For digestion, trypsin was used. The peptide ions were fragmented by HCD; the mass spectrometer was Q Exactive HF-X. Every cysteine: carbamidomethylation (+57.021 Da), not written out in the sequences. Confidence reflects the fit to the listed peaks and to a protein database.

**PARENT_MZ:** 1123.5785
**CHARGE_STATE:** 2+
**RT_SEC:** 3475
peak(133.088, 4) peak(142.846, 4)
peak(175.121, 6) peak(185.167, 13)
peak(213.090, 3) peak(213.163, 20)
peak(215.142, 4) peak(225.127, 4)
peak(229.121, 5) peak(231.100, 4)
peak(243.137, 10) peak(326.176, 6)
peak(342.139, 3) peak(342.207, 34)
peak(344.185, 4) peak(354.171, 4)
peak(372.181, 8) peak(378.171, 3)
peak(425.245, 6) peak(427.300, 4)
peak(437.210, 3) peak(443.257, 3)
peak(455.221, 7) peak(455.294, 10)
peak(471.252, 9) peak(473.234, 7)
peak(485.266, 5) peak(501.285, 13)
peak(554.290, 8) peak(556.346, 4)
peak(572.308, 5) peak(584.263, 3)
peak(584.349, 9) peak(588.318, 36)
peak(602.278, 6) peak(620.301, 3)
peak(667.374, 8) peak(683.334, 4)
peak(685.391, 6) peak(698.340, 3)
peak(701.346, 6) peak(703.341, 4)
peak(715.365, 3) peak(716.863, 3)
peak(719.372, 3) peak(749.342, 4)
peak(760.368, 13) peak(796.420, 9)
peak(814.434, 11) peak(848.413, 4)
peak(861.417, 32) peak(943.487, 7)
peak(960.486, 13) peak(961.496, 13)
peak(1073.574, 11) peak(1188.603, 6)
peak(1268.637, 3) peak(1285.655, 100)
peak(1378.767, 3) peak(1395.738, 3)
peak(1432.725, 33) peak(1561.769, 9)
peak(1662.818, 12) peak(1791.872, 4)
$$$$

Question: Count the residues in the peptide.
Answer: 20 residues.

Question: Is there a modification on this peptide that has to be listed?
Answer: The answer is no.

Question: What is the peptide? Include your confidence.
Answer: LVELETEFPDLVTGDSPTQR
Est. probability: 99%

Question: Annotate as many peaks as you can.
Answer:
175.121,y1
501.285,y4
588.318,y5
703.341,y6
760.368,y7
861.417,y8
960.486,y9
1073.574,y10
1188.603,y11
1285.655,y12
1432.725,y13
716.863,y13 2+
1561.769,y14
1662.818,y15
1791.872,y16
213.163,b2
342.207,b3
455.294,b4
685.391,b6
814.434,b7
961.496,b8
667.374,b6-H2O
796.420,b7-H2O
943.487,b8-H2O
185.167,a2
427.300,a4
213.090,internal PD
215.142,internal EL-CO
225.127,internal EL-H2O
229.121,internal VE
231.100,internal ET
243.137,internal EL
326.176,internal PDL
344.185,internal LET
354.171,internal ELE-H2O
372.181,internal ELE
378.171,internal TEF
425.245,internal PDLV
471.252,internal VELE
473.234,internal ELET

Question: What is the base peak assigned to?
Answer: m/z 1285.655 is identified as y12, representing the last 12 residues (PDLVTGDSPTQR), charge 1+.

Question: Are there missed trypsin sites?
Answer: There are none.

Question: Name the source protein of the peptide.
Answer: DNA ligase (ligA, A0A7Z8D0D8, Carnobacterium divergens), residues 48 to 67.

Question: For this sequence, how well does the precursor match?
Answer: Calculated m/z 1123.5630 implies an error of +13.8 ppm.